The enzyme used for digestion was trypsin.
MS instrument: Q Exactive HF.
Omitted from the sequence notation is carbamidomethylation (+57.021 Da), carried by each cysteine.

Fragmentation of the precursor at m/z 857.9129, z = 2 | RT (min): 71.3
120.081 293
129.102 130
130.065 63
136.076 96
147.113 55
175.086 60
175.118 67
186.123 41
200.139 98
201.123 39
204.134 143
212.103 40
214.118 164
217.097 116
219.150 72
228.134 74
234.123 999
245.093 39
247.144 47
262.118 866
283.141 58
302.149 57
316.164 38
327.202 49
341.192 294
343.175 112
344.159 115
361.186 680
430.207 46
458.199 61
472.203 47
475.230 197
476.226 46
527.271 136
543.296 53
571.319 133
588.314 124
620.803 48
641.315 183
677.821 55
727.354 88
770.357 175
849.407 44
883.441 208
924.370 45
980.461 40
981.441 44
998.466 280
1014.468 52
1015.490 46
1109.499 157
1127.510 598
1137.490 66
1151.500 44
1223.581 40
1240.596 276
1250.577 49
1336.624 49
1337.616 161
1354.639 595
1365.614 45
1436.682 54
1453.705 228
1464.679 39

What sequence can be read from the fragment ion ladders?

Precursor neutral mass is 1713.811 Da (m/z 857.9129, charge state 2+).

From the C-terminus, the y series, with water plus one proton (19.018) as its origin:
y1 147.113: +128.095 = K
y2 204.134: +57.021 = G
y3 341.192: +137.058 = H
y4 527.271: +186.079 = W
y5 641.315: +114.044 = N
y6 770.357: +129.042 = E
y7 883.441: +113.084 = L/I
y8 998.466: +115.025 = D
y9 1127.510: +129.044 = E
y10 1240.596: +113.086 = L/I
y11 1354.639: +114.043 = N
y12 1453.705: +99.066 = V
From the final y ion to the whole peptide (MH+): 261.11 = a gap that may be F + N (this step gives no order)

Series: b; read from: N-terminus; start: a proton (1.007):
b2 262.118: +261.111 = a gap that may be F + N (this step gives no order)
b3 361.186: +99.068 = V
b4 475.230: +114.044 = N
b5 588.314: +113.084 = L/I

That gives [261.111]VNLEDLENWHGK; these steps do not settle the rest. Each L may be isoleucine.

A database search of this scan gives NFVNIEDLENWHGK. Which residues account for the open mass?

261.111: NF, 261.111 by calculation
Whole peptide: calculated 1713.811 Da, measured 1713.811.

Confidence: 0.99
Peak labels:
120.081,imm. F
129.102,y1-H2O+
147.113,y1+
186.123,y2-H2O+
200.139,internal NI-CO
204.134,y2+
214.118,internal VN
219.150,internal FV-CO
228.134,internal NI
234.123,a2+
245.093,b2-NH3+
247.144,internal FV
262.118,b2+
327.202,internal VNI
341.192,y3+
343.175,b3-H2O+
344.159,b3-NH3+
361.186,b3+
458.199,b4-NH3+
472.203,internal NIED
475.230,b4+
527.271,y4+
588.314,b5+
620.803,y10++
641.315,y5+
677.821,y11++
727.354,y12++
770.357,y6+
883.441,y7+
980.461,y8-H2O+
981.441,y8-NH3+
998.466,y8+
1109.499,y9-H2O+
1127.510,y9+
1240.596,y10+
1336.624,y11-H2O+
1337.616,y11-NH3+
1354.639,y11+
1436.682,y12-NH3+
1453.705,y12+